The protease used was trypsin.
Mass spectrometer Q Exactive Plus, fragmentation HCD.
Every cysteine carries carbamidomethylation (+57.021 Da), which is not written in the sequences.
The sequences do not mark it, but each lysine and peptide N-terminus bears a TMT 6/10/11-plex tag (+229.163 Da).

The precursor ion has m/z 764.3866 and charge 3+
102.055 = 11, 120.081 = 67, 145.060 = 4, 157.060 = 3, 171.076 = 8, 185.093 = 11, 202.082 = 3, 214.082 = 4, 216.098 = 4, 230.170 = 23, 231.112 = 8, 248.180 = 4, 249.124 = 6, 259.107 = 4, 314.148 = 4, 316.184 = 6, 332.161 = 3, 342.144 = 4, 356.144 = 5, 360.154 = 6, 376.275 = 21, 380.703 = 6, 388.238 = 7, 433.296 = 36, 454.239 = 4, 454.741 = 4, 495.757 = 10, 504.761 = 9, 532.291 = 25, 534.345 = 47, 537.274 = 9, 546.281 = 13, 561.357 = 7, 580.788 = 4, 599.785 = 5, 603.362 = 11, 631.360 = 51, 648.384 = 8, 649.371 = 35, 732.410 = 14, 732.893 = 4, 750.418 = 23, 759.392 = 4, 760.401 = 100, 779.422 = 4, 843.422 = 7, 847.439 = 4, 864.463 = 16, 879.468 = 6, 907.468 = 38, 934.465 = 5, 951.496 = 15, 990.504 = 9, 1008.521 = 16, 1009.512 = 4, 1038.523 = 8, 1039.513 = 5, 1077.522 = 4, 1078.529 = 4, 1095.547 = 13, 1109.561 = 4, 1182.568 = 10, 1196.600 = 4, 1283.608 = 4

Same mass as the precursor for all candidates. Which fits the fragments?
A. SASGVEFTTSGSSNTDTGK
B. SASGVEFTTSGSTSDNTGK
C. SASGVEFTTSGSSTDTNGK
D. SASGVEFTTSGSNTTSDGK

SASGVEFTTSGSSNTDTGK (A). How many b and y ions does each candidate match? 19 for A, 17 for B, 17 for C and 15 for D.

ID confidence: firm, 99%
Marked peaks: 102.06 immonium E; 120.08 immonium F; 145.06 internal-SG; 202.08 internal-SN; 216.10 internal-NT; 230.17 cleaved tag; 231.11 internal-FT-H2O; 249.12 internal-FT; 316.18 y_4-H2O++; 376.28 y_1; 388.24 b_2; 433.30 y_2; 532.29 b_4; 534.35 y_3; 603.36 a_5; 631.36 b_5; 649.37 y_4; 732.41 y_5-H2O; 750.42 y_5; 760.40 b_6; 847.44 y_6-NH3; 864.46 y_6; 907.47 b_7; 934.47 y_7-NH3; 951.50 y_7; 990.50 b_8-H2O; 1008.52 b_8; 1038.52 y_8; 1077.52 y_9-H2O; 1078.53 y_9-NH3; 1095.55 y_9; 1109.56 b_9; 1182.57 y_10; 1196.60 b_10; 1283.61 y_11